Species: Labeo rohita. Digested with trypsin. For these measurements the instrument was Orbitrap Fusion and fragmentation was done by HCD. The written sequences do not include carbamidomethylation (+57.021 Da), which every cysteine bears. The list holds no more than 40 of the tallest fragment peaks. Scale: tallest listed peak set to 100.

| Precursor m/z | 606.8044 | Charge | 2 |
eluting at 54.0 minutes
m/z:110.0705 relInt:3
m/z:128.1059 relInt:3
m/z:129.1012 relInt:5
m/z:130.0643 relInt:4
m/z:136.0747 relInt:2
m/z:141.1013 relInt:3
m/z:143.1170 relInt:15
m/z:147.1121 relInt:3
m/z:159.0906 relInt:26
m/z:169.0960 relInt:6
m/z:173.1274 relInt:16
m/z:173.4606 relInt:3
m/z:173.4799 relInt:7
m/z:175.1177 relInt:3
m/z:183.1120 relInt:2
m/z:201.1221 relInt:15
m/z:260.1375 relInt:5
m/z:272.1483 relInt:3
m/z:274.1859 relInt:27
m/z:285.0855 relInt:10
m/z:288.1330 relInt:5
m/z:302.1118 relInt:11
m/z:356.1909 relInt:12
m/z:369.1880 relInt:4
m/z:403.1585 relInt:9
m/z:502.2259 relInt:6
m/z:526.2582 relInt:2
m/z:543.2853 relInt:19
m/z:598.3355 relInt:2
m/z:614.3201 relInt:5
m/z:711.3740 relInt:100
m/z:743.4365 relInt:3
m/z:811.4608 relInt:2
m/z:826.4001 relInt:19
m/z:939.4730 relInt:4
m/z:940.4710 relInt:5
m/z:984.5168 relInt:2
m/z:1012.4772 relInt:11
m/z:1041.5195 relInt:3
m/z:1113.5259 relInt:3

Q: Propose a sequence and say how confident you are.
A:
#1 VTWDPAPGDVR [secure]

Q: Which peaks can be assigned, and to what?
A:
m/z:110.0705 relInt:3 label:unknown
m/z:128.1059 relInt:3 label:unknown
m/z:129.1012 relInt:5 label:unknown
m/z:130.0643 relInt:4 label:unknown
m/z:136.0747 relInt:2 label:unknown
m/z:141.1013 relInt:3 label:int. PA-28
m/z:143.1170 relInt:15 label:unknown
m/z:147.1121 relInt:3 label:unknown
m/z:159.0906 relInt:26 label:Imm-W
m/z:169.0960 relInt:6 label:int. PA
m/z:173.1274 relInt:16 label:a2
m/z:173.4606 relInt:3 label:unknown
m/z:173.4799 relInt:7 label:unknown
m/z:175.1177 relInt:3 label:y1
m/z:183.1120 relInt:2 label:b2-18
m/z:201.1221 relInt:15 label:b2
m/z:260.1375 relInt:5 label:int. TW-28
m/z:272.1483 relInt:3 label:y5^2+
m/z:274.1859 relInt:27 label:y2
m/z:285.0855 relInt:10 label:unknown
m/z:288.1330 relInt:5 label:int. TW
m/z:302.1118 relInt:11 label:int. WD
m/z:356.1909 relInt:12 label:y7^2+
m/z:369.1880 relInt:4 label:b3-18
m/z:403.1585 relInt:9 label:int. TWD
m/z:502.2259 relInt:6 label:b4
m/z:526.2582 relInt:2 label:y5-17
m/z:543.2853 relInt:19 label:y5
m/z:598.3355 relInt:2 label:unknown
m/z:614.3201 relInt:5 label:y6
m/z:711.3740 relInt:100 label:y7
m/z:743.4365 relInt:3 label:unknown
m/z:811.4608 relInt:2 label:unknown
m/z:826.4001 relInt:19 label:y8
m/z:939.4730 relInt:4 label:unknown
m/z:940.4710 relInt:5 label:unknown
m/z:984.5168 relInt:2 label:unknown
m/z:1012.4772 relInt:11 label:y9
m/z:1041.5195 relInt:3 label:unknown
m/z:1113.5259 relInt:3 label:y10